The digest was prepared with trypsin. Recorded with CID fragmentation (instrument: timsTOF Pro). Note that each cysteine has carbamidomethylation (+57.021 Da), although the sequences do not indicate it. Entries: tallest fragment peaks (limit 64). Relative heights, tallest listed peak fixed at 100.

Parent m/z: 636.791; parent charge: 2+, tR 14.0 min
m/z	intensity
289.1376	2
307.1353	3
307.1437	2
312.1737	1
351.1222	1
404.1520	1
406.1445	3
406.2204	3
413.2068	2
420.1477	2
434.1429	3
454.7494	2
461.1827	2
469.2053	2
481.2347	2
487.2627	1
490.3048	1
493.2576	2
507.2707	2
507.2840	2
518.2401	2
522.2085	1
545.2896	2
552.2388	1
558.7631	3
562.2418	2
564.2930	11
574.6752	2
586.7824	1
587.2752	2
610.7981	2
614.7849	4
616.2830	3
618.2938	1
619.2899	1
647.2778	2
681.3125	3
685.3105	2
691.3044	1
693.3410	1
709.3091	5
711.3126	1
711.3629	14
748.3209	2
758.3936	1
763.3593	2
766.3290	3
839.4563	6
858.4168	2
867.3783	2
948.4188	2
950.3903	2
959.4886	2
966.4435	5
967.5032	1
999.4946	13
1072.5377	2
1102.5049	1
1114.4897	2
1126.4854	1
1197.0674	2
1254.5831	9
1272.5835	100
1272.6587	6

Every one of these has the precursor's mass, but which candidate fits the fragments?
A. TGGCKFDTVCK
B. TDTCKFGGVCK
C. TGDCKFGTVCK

C

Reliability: almost certain
Identified fragments: {"y2-H2O": 289.1376, "y2": 307.1437, "a4": 406.1445, "y3": 406.2204, "b4": 434.1429, "y4": 507.2707, "b5": 562.2418, "y5": 564.2930, "a6": 681.3125, "b6-H2O": 691.3044, "y6-H2O": 693.3410, "b6": 709.3091, "y6": 711.3629, "b7-H2O": 748.3209, "b7": 766.3290, "y7": 839.4563, "b8": 867.3783, "b9-H2O": 948.4188, "b9": 966.4435, "y8": 999.4946, "y9": 1114.4897, "b10": 1126.4854, "prec": 1272.5835}